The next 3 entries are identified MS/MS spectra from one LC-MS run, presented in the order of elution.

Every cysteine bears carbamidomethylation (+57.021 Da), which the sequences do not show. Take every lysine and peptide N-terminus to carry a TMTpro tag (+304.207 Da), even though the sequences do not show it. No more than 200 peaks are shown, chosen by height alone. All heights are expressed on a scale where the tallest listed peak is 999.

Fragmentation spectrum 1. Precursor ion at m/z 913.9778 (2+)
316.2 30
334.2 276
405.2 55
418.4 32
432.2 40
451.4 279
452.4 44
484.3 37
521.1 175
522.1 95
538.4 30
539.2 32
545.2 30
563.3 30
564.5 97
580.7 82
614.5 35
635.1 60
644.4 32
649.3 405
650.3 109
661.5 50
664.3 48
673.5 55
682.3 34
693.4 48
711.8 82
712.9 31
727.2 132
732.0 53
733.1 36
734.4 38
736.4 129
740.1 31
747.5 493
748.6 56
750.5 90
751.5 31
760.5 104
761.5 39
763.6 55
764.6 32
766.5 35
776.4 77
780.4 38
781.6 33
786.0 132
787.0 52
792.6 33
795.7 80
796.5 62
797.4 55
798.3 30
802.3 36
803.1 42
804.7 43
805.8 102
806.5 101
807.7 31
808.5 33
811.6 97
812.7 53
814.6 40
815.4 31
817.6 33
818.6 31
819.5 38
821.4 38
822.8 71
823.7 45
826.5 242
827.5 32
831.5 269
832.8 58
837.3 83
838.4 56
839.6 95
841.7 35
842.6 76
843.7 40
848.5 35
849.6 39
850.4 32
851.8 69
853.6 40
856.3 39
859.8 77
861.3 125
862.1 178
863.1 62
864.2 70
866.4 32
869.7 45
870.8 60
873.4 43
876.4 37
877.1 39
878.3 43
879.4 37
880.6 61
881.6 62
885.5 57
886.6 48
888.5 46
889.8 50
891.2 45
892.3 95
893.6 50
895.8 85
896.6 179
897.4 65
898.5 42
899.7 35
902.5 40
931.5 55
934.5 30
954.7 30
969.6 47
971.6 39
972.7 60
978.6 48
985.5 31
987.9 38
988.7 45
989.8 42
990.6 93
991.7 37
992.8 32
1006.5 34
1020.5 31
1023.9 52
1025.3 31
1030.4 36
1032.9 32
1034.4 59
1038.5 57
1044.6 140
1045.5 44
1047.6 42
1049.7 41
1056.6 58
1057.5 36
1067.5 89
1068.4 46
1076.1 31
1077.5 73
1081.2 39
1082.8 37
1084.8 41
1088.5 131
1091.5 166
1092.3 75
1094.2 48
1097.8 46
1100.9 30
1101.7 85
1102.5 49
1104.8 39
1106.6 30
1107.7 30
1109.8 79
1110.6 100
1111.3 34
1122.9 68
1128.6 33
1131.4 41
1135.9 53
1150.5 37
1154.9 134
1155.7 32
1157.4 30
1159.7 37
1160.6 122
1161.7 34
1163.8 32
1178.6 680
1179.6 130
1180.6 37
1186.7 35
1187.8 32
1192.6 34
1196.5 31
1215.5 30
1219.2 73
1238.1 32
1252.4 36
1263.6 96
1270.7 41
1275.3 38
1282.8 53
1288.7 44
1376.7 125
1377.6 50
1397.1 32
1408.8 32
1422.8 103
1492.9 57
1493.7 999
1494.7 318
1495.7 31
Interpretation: NEIVTETSPFAPAF (confidence 99%)
Peak labels: y3 334.2, y4 405.2, b3-NH3 644.4, y6 649.3, y6 iso1 650.3, b3 661.5, y7 736.4, b4 760.5, b4 iso1 761.5, y8 837.3, y8 iso1 838.4, b6 990.6, b6 iso1 991.7, y10 1067.5, y10 iso1 1068.4, b7 1091.5, b7 iso1 1092.3, b8-H2O 1160.6, b8-H2O iso1 1161.7, b8 1178.6, b8 iso1 1179.6, b10 1422.8, b11 1493.7, b11 iso1 1494.7

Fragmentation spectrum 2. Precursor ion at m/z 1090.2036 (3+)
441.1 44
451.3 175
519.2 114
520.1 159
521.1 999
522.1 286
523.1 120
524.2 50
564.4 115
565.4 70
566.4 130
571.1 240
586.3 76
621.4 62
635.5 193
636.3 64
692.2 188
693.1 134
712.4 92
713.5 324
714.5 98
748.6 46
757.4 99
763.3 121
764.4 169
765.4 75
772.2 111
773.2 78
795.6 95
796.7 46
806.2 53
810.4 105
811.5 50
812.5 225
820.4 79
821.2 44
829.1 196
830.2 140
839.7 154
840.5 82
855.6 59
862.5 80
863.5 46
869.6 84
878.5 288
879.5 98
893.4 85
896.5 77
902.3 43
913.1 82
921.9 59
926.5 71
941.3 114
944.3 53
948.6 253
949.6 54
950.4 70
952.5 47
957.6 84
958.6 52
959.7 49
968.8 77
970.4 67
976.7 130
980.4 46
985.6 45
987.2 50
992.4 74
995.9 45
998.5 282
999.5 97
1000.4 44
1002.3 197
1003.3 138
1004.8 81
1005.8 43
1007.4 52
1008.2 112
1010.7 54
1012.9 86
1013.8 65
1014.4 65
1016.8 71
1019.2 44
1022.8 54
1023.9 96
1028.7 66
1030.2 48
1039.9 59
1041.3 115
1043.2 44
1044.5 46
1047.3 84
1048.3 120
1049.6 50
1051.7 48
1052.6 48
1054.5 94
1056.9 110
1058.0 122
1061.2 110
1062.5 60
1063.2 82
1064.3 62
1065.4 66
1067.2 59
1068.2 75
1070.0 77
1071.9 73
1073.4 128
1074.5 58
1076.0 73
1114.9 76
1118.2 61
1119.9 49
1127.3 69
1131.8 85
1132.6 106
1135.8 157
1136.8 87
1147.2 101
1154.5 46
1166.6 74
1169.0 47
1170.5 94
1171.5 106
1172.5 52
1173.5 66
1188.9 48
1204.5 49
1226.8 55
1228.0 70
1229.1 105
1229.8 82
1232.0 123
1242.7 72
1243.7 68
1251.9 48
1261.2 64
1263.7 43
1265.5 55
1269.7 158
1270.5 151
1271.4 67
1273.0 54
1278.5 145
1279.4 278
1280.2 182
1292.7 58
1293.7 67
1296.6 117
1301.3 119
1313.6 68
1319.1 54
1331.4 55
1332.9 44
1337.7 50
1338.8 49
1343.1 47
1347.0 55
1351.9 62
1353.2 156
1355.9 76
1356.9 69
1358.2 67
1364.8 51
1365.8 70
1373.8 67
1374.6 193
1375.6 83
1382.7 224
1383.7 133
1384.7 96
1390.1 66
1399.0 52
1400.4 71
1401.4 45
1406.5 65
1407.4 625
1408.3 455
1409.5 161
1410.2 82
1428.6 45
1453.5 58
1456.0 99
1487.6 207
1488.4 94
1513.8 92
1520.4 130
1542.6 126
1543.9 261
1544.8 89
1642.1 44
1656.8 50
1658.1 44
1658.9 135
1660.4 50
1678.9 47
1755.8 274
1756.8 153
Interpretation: ENSEESGEFDDLVSALR[+0.9840]SGEVFDK (confidence 90%)
Peak labels: y1 451.3, y2 566.4, y3 713.5, y3 iso1 714.5, b4 764.4, b4 iso1 765.4, y4 812.5, b12²⁺ 829.1, b13-H2O²⁺ 869.6, b13²⁺ 878.5, b5 893.4, b15-H2O²⁺ 948.6, b15²⁺ 957.6, b6 980.4, y6 998.5, y6 iso1 999.5, b8 1166.6, b20²⁺ 1229.1, y8 1242.7, y8 iso1 1243.7, b21-H2O²⁺ 1269.7, b21²⁺ 1278.5, b9-NH3 1296.6, b9 1313.6, b10 1428.6, y11 1513.8, b12 1656.8, b13 1755.8, b13 iso1 1756.8

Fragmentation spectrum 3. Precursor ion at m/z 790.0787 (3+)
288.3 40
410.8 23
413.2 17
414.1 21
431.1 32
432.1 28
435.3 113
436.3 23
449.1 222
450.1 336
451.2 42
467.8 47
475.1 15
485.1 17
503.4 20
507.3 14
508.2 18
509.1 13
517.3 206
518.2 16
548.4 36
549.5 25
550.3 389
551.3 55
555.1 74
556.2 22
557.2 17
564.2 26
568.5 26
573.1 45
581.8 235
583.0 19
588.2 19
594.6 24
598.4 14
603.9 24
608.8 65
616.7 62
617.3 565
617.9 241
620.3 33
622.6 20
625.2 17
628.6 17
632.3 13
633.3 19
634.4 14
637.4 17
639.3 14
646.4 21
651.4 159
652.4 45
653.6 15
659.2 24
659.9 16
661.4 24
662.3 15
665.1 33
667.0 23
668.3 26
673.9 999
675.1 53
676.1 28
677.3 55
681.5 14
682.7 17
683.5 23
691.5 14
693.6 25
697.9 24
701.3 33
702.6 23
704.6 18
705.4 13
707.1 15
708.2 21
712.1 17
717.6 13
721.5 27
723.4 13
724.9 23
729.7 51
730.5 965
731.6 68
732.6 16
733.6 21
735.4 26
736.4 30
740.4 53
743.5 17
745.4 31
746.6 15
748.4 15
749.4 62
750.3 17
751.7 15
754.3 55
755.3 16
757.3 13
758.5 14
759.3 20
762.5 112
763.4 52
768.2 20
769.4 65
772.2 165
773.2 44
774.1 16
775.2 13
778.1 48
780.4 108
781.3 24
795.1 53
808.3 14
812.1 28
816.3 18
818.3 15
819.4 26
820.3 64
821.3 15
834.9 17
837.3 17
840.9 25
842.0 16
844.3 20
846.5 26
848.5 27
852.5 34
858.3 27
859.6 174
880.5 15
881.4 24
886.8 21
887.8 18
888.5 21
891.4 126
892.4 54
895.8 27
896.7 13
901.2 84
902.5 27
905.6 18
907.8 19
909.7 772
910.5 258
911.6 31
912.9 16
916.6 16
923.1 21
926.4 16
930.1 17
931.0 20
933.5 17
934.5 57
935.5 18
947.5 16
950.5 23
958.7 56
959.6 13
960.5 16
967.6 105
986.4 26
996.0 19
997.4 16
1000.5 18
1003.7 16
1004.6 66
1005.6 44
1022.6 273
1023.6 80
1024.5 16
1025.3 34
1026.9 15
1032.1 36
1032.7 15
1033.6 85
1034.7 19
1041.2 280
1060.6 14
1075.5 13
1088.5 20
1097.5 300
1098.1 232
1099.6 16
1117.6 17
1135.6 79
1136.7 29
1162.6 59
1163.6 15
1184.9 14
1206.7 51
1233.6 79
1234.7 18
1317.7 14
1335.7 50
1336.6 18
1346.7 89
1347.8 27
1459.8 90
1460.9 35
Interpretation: SDLEANVEALIQ[+0.9840]ETDFLR (confidence 99%)
Peak labels: y2 288.3, y3 435.3, y3 iso1 436.3, b7²⁺ 517.3, y4 550.3, y4 iso1 551.3, b8²⁺ 581.8, y10²⁺ 603.9, b9²⁺ 617.3, b3 620.3, y5 651.4, y5 iso1 652.4, y11²⁺ 668.3, b10²⁺ 673.9, b11²⁺ 730.5, b4 749.4, b4 iso1 750.3, y6-H2O 762.5, y6 780.4, y6 iso1 781.3, b13²⁺ 859.6, y7-H2O 891.4, b14-H2O²⁺ 901.2, b14²⁺ 909.7, b6 934.5, b6 iso1 935.5, b15²⁺ 967.6, y8-H2O 1004.6, y8-H2O iso1 1005.6, y8 1022.6, y8 iso1 1023.6, b7 1033.6, b7 iso1 1034.7, b16²⁺ 1041.2, b17²⁺ 1097.5, y9 1135.6, y9 iso1 1136.7, b8 1162.6, b8 iso1 1163.6, y10 1206.7, b9 1233.6, b9 iso1 1234.7, y11 1335.7, y11 iso1 1336.6, b10 1346.7, b10 iso1 1347.8, b11 1459.8, b11 iso1 1460.9

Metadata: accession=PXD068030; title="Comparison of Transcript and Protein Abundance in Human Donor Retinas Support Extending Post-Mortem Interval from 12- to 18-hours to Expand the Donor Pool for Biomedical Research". Sample source (organism): Homo sapiens. Conditions of this sample: material: retina (macular punch inferior to fovea); mixed in multiplex: post-mortem interval 12 h and 18 h, 7 donors; fraction: high pH fraction 22% acetonitrile. The enzyme used for digestion was trypsin. The instrument was Orbitrap Eclipse, and the fragmentation method was CID. Expect fragment mass errors of up to 0.5 m/z.